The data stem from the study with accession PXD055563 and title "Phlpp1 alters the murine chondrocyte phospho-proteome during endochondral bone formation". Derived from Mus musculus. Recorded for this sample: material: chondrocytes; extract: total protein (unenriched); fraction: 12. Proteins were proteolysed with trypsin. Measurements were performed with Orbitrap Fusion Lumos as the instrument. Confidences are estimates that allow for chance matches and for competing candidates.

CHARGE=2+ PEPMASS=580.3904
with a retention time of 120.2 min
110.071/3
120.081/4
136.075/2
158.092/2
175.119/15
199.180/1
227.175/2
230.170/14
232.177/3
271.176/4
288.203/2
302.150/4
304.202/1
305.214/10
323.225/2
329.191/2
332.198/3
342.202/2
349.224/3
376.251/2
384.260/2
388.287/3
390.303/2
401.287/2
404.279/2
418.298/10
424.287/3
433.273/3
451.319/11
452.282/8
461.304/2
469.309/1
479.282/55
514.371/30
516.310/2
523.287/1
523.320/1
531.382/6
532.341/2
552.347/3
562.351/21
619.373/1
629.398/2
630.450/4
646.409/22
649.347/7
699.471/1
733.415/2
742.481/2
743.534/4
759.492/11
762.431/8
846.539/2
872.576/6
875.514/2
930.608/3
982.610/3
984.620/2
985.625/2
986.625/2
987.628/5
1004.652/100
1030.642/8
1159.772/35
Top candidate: [+304.2071]-LIDILLR
P(correct): 0.90
Other possibilities: none close
PTMs: a TMTpro tag on the N-terminus
Elemental formula: C48[13C]7H99N11[15N]2O13
Calculated mass: 1158.7661 Da
Share of listed intensity explained: 34%
Backbone bonds with an ion: 6 of 6
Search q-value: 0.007
Observed mass: 1158.766 Da
Residues whose order the peaks leave open: none
Fragment matches:
175.119  y1
288.203  y2
401.287  y3
514.371  y4
629.398  y5
742.481  y6
418.298  b1
531.382  b2
646.409  b3
759.492  b4
872.576  b5
158.092  y1-NH3
271.176  y2-NH3
384.260  y3-NH3
390.303  a1
1159.772  parent
342.202  int IDI
305.214  intact tag